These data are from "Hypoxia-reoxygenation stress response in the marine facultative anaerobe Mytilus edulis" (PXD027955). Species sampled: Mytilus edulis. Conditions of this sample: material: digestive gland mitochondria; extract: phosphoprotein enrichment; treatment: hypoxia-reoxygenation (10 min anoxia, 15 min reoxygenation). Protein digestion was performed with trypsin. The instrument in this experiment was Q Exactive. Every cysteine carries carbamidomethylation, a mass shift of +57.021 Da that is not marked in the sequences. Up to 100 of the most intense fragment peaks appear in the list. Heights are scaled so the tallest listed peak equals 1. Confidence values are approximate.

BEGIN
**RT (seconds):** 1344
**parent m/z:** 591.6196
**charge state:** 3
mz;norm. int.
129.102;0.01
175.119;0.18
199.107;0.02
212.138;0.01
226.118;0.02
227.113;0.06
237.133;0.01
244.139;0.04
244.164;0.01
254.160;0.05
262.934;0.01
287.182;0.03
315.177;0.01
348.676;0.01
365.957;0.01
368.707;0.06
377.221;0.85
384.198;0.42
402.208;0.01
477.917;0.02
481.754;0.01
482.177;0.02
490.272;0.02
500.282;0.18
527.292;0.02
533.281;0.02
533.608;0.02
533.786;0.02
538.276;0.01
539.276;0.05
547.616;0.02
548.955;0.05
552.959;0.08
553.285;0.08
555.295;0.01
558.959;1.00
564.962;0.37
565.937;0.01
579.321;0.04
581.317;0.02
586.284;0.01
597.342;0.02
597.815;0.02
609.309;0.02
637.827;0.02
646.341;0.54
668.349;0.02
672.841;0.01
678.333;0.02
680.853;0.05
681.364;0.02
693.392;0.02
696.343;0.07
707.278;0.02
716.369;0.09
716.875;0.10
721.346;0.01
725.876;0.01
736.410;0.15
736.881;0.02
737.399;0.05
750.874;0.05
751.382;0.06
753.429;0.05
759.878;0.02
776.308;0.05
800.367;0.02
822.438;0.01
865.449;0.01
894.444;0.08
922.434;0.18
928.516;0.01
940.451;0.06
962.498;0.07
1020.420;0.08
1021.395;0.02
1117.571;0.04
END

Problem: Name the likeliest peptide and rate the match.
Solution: SRAS(ph)PGASPEPRPVER, 0.99

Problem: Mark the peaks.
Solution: 558.959 [p-H3PO4+++], 377.221 [y6++], 646.341 [y12++], 384.198 [b4-H3PO4], 922.434 [b10-H3PO4], 500.282 [y4], 175.119 [y1], 736.410 [y6-NH3], 716.875 [y14-H3PO4++ isotope], 716.369 [y14-H3PO4++], 1020.420 [b10], 962.498 [y8-NH3], 696.343 [b8-H3PO4], 227.113 [b2-NH3], 368.707 [y6-NH3++], 751.382 [b15-H3PO4++ isotope], 680.853 [y13-H3PO4++], 750.874 [b15-H3PO4++], 753.429 [y6], 254.160 [int. PR], 776.308 [b8-H2O], 244.139 [b2], 579.321 [int. PRPVE], 287.182 [a3], 637.827 [y12-NH3++], 597.815 [y11++], 609.309 [b7-H3PO4], 226.118 [int. PGA], 490.272 [y8++], 533.786 [y9++], 707.278 [b7], 482.177 [b4], 315.177 [b3], 865.449 [y7-NH3], 348.676 [b8-H3PO4++], 481.754 [y8-NH3++], 538.276 [b6-H3PO4]

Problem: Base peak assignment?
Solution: The peak at m/z 558.959 is assigned to p-H3PO4+++, which represents the whole peptide after loss of phosphoric acid.

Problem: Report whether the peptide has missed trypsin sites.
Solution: Cleavage was missed after R2, for a total of 1.

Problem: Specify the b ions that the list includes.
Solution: b2, b3, b4, b7 and b10.

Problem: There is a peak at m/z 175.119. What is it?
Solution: The peak at m/z 175.119 is the ion y1, which here means the last residue (R), charge 1+.